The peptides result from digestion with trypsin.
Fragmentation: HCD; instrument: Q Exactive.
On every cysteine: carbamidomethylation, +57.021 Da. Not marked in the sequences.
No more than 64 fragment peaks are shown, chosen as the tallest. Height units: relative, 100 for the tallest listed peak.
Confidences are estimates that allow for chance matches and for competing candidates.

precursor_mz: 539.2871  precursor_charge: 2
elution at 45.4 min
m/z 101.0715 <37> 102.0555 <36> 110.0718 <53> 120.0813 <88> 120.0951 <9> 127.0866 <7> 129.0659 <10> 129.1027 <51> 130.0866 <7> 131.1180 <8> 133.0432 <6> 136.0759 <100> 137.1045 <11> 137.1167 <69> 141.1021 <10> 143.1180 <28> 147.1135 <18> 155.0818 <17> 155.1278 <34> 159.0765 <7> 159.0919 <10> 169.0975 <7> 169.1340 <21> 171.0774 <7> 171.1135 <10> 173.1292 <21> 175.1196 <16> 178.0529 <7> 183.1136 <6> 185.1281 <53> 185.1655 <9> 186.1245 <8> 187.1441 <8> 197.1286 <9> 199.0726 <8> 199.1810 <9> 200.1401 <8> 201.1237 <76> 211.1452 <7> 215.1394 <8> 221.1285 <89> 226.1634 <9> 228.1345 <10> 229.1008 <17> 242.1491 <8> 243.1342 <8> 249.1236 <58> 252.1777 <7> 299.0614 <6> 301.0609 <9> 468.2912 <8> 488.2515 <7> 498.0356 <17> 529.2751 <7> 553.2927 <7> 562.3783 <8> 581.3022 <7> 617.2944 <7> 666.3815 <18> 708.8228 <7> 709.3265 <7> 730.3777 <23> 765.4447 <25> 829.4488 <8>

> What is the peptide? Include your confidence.
TFVLEVM(ox)GR(+10)
ID confidence: high, 99%

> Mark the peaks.
m/z 185.1281: y1
m/z 242.1491: y2
m/z 488.2515: y4
m/z 617.2944: y5
m/z 730.3777: y6
m/z 829.4488: y7
m/z 249.1236: b2
m/z 666.3815: y6-64
m/z 765.4447: y7-64
m/z 221.1285: a2
m/z 102.0555: immonium E
m/z 120.0813: immonium F

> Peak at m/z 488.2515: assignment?
m/z 488.2515 is assigned as y4, that is, the last 4 residues (VMGR), charge 1+.

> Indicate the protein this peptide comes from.
ATP-dependent 6-phosphofructokinase, liver type (PFKL, P17858, Homo sapiens), residues 202 to 210 (shared; other genes: 2).

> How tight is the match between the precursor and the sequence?
Compared with the calculated m/z (539.2855), the error amounts to +3.0 ppm.

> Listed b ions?
b2.